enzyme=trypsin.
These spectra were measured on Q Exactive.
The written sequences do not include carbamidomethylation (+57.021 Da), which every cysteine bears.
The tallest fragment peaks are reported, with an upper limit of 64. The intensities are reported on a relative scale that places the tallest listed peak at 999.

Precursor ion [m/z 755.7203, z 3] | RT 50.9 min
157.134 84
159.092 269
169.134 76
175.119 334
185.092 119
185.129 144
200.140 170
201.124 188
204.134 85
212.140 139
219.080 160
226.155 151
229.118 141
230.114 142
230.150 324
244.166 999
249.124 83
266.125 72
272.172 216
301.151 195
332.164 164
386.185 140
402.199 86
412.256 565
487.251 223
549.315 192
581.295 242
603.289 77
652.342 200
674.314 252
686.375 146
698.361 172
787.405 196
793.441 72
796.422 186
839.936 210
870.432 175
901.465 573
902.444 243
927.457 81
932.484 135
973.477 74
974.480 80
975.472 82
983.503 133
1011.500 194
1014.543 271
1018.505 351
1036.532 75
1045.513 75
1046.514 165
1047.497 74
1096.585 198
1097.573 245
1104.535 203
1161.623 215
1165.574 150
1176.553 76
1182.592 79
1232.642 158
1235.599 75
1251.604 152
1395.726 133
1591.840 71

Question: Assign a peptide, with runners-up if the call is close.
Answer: TKGDGQSPVYAFLSQHHPAPK
Estimated probability: 0.99

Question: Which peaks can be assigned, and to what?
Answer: 185.092 -> int SP | 201.124 -> int LS | 212.140 -> b2-18 | 226.155 -> y2-18 | 230.114 -> b5^2 | 230.150 -> b2 | 244.166 -> y2 | 266.125 -> int QH | 301.151 -> int KGD | 386.185 -> b8^2 | 402.199 -> b4 | 412.256 -> y4 | 549.315 -> y5 | 674.314 -> b7 | 686.375 -> y6 | 698.361 -> y12^2 | 796.422 -> y14^2 | 839.936 -> y15^2 | 870.432 -> b9 | 901.465 -> y8 | 927.457 -> b17^2 | 932.484 -> y17^2 | 1011.500 -> b19^2 | 1014.543 -> y9 | 1018.505 -> y19^2 | 1104.535 -> b11 | 1161.623 -> y10 | 1232.642 -> y11 | 1251.604 -> b12 | 1395.726 -> y12 | 1591.840 -> y14

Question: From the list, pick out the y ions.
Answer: y2, y4, y5, y6, y8, y9, y10, y11, y12, y14, y15, y17 and y19.

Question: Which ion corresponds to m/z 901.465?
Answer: m/z 901.465 represents y8, namely the last 8 residues (SQHHPAPK), charge 1+.